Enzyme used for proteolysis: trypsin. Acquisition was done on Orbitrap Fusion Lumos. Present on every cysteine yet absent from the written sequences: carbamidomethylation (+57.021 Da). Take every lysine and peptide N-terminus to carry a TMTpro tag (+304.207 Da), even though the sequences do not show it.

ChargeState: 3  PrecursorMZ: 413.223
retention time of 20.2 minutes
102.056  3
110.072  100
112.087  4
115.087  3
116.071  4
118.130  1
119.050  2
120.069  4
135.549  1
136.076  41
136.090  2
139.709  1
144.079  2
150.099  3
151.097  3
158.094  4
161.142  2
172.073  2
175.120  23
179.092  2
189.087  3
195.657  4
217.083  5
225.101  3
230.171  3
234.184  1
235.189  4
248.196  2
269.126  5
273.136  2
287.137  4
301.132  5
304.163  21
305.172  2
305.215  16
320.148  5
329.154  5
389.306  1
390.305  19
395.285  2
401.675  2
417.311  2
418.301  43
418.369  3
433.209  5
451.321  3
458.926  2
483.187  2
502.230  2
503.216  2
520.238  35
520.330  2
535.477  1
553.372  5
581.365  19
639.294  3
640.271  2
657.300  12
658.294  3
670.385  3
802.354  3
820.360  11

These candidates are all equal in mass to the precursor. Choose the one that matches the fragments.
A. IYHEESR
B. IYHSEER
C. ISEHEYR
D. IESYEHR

B; IYHSEER.

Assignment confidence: confident
Peak assignments:
| m/z | ion |
|---|---|
| 102.056 | Imm-E |
| 110.072 | Imm-H |
| 112.087 | Imm-R-NH3 |
| 136.076 | Imm-Y |
| 158.094 | y1-NH3 |
| 175.120 | y1 |
| 189.087 | internal-SE-CO |
| 217.083 | internal-SE |
| 225.101 | internal-HS |
| 273.136 | internal-YH-CO |
| 287.137 | y2-NH3 |
| 301.132 | internal-YH |
| 304.163 | y2 |
| 305.215 | whole tag |
| 320.148 | y5-H2O^2+ |
| 329.154 | y5^2+ |
| 390.305 | a1 |
| 401.675 | y6-H2O^2+ |
| 418.301 | b1 |
| 433.209 | y3 |
| 483.187 | internal-HSEE |
| 502.230 | y4-H2O |
| 503.216 | y4-NH3 |
| 520.238 | y4 |
| 553.372 | a2 |
| 581.365 | b2 |
| 639.294 | y5-H2O |
| 640.271 | y5-NH3 |
| 657.300 | y5 |
| 802.354 | y6-H2O |
| 820.360 | y6 |